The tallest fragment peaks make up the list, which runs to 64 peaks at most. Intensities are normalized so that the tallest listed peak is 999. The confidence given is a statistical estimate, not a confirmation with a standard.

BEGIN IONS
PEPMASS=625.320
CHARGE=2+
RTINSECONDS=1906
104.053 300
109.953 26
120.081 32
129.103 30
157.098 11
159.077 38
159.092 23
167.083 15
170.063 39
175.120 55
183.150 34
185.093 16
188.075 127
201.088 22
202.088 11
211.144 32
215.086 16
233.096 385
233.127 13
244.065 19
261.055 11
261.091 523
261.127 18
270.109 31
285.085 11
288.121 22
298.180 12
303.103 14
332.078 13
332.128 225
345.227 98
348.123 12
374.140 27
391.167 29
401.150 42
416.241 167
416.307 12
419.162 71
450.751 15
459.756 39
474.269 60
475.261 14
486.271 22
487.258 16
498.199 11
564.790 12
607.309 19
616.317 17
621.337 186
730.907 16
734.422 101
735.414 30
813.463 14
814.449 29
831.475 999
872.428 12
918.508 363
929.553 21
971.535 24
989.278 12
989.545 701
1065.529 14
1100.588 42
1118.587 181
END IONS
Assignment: no reliable match
Measured neutral mass: 1248.625 Da

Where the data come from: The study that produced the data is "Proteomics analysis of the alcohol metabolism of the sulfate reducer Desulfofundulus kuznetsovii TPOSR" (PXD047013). Origin (species): Desulfofundulus sp. TPOSR. Conditions of this sample: strain: TPOSR (DSM 110707); genome: GCF_011393055.1; material: cells; treatment: lactate (20 mM) as electron donor; time: mid-exponential phase. The peptides result from digestion with trypsin. The instrument was Orbitrap Exploris 480, and the fragmentation method was HCD.